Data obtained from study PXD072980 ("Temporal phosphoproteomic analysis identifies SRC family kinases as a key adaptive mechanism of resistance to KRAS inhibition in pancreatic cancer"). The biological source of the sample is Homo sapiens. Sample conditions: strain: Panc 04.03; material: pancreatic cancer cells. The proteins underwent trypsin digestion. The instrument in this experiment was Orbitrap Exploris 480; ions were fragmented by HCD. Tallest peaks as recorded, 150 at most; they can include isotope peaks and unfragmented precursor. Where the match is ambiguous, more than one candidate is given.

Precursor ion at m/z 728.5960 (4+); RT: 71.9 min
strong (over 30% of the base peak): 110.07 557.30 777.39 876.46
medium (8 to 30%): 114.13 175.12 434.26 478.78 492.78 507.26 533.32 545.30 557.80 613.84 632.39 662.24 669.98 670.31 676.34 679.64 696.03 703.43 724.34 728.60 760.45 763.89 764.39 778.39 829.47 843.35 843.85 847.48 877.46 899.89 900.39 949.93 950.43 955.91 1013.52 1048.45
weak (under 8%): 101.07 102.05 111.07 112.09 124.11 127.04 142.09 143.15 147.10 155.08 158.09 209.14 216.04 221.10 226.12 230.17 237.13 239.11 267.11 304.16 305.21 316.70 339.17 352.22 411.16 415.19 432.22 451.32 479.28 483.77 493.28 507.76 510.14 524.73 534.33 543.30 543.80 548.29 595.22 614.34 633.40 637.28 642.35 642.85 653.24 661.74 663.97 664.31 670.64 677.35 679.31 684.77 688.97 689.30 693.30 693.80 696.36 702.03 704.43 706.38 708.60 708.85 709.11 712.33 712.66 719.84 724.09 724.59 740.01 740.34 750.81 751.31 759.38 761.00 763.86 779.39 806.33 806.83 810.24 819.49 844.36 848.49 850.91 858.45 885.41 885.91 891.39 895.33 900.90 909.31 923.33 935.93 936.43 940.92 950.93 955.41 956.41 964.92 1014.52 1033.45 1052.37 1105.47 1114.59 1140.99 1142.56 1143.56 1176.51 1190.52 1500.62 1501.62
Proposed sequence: (+304.21)-EVVAGSHELGQDY(+79.97)EHVTMLQER (0.99)
Modifications: a TMTpro tag on the N-terminus and phosphorylation on Y13; Calculated monoisotopic mass: 2910.3544 Da; Error: +0.2 ppm; Matched intensity: 75%; Bond coverage: 21 of 21; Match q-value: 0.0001; Protein match: Spectrin beta chain, non-erythrocytic 1 (SPTBN1, Q01082); Taxon: Homo sapiens; Measured neutral mass: 2910.355 Da
Identified fragments:
- 175.12: y1
- 304.16: y2
- 432.22: y3
- 545.30: y4
- 676.34: y5
- 777.39: y6
- 876.46: y7
- 1013.52: y8
- 507.26: y8 2+
- 1142.56: y9
- 693.30: y10 2+
- 1500.62: y11
- 750.81: y11 2+
- 843.35: y13 2+
- 899.89: y14 2+
- 688.97: y16 3+
- 434.26: b1
- 533.32: b2
- 632.39: b3
- 703.43: b4
- 760.45: b5
- 847.48: b6
- 492.78: b7 2+
- 557.30: b8 2+
- 613.84: b9 2+
- 642.35: b10 2+
- 706.38: b11 2+
- 763.89: b12 2+
- 885.41: b13 2+
- 949.93: b14 2+
- 679.31: b15 3+
- 712.33: b16 3+
- 158.09: y1-NH3
- 415.19: y3-NH3
- 759.38: y6-H2O
- 858.45: y7-H2O
- 806.33: y12-NH3 2+
- 955.41: y15-H2O 2+
- 829.47: b6-H2O
- 483.77: b7-H2O 2+
- 548.29: b8-H2O 2+
- 940.92: b14-H2O 2+
- 819.49: a6
- 724.09: precursor-H2O 4+
- 724.34: precursor-NH3 4+
- 728.60: precursor 4+
- 209.14: internal HV-CO
- 237.13: internal HV
- 239.11: internal HE-CO
- 267.11: internal HE
- 411.16: internal GSHE
- 510.14: internal Y(+79.97)EH
- 101.07: Imm-Q
- 102.05: Imm-E
- 110.07: Imm-H
- 112.09: Imm-R-NH3
- 216.04: Imm-Y(ph)
- 305.21: intact tag
- 111.07: Imm-H 13C
- 493.28: b7 2+ 13C
- 507.76: y8 2+ 13C
- 534.33: b2 13C
- 557.80: b8 2+ 13C
- 614.34: b9 2+ 13C
- 633.40: b3 13C
- 642.85: b10 2+ 13C
- 677.35: y5 13C
- 679.64: b15 3+ 13C
- 689.30: y16 3+ 13C
- 693.80: y10 2+ 13C
- 704.43: b4 13C
- 712.66: b16 3+ 13C
- 724.59: precursor-NH3 4+ 13C
- 751.31: y11 2+ 13C
- 764.39: b12 2+ 13C
- 778.39: y6 13C
- 779.39: y6 13C2
- 806.83: y12-NH3 2+ 13C
- 843.85: y13 2+ 13C
- 844.36: y13 2+ 13C2
- 848.49: b6 13C
- 877.46: y7 13C
- 885.91: b13 2+ 13C
- 900.39: y14 2+ 13C
- 900.90: y14 2+ 13C2
- 950.43: b14 2+ 13C
- 950.93: b14 2+ 13C2
- 955.91: y15-H2O 2+ 13C
- 956.41: y15-H2O 2+ 13C2
- 1014.52: y8 13C
- 1143.56: y9 13C
- 1501.62: y11 13C